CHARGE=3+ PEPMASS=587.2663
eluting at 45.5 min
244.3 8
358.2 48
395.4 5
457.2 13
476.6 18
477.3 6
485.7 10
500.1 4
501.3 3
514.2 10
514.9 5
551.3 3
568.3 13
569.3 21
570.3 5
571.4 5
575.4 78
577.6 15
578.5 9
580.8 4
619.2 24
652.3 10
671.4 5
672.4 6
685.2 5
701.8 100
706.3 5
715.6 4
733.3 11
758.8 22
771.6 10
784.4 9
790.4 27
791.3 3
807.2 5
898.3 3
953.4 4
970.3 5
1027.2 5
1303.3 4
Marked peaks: [(244.3, "y2 +PK"), (358.2, "y3 +N"), (457.2, "y4 +V"), (733.3, "y6 +FE"), (790.4, "y7 +G"), (953.4, "y8 +Y"), (771.6, "y14^2+"), (619.2, "b6"), (706.3, "b7 +S"), (970.3, "b9 +TY"), (485.7, "b9^2+"), (1027.2, "b10 +G"), (514.2, "b10^2+"), (652.3, "b12^2+ +FE"), (701.8, "b13^2+ +V"), (758.8, "b14^2+ +N"), (568.3, "y5-H2O"), (569.3, "y5-NH3"), (476.6, "b9-H2O^2+"), (570.3, "y5-NH3 iso1"), (791.3, "y7 iso1")]
Possible identities: {"M(ox)AEEAASTYGFEVNPK": "high"}
PTMs: oxidation on M1
Formula: C76H114N18O28S
Calculated mass: 1758.7771 Da
Matched intensity: 68%
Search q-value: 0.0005
Measured neutral mass: 1758.777 Da
Order taken from the database: M1-A2, E3-A6, F11-E12, P15-K16

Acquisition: Cell pellets sonicated, proteins separated by SDS-PAGE with in-gel digestion, or S-Trap plus basic pH reversed-phase fractionation for pairwise pellets; supernatants enriched with StrataClean beads then gel. C18 nanoLC, CID data-dependent MS/MS on LTQ Orbitrap, Velos Pro or Elite. Experimental condition: medium: YCFA medium. Protein cleavage by trypsin. Fragmentation was done with CID. The fragment scans are low resolution (about ±0.5 m/z).